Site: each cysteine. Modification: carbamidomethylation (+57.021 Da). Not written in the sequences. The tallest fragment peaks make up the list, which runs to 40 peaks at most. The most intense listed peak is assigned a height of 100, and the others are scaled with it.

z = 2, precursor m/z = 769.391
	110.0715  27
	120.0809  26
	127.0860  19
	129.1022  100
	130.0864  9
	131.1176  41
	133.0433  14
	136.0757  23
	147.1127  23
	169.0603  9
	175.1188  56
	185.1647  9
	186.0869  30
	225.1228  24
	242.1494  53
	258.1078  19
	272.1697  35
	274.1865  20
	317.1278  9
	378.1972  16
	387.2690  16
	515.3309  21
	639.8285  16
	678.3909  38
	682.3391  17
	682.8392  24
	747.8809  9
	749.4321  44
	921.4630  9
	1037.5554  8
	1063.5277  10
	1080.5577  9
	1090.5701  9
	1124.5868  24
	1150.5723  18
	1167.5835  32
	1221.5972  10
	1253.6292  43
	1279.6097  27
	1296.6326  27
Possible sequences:
1) IQESCK(carb)AYQLVR - 90%
Formula: C65H108N20O21S; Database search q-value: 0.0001
What each peak is:
133.0433 immonium C(cam)
136.0757 immonium Y
175.1188 y1
225.1228 b2-NH3
242.1494 b2
258.1078 internal QE
274.1865 y2
387.2690 y3
515.3309 y4
678.3909 y5
682.3391 b11++
682.8392 b11++ M+1
749.4321 y6
1063.5277 y8-NH3
1080.5577 y8
1150.5723 y9-NH3
1167.5835 y9
1279.6097 y10-NH3
1296.6326 y10

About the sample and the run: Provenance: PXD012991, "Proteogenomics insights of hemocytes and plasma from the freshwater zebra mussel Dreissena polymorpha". organism=Dreissena polymorpha. Proteins run briefly into SDS-PAGE, excised as a single band, trypsin digested; peptides analysed by LC-MS/MS on a Q Exactive HF. The protease used was trypsin.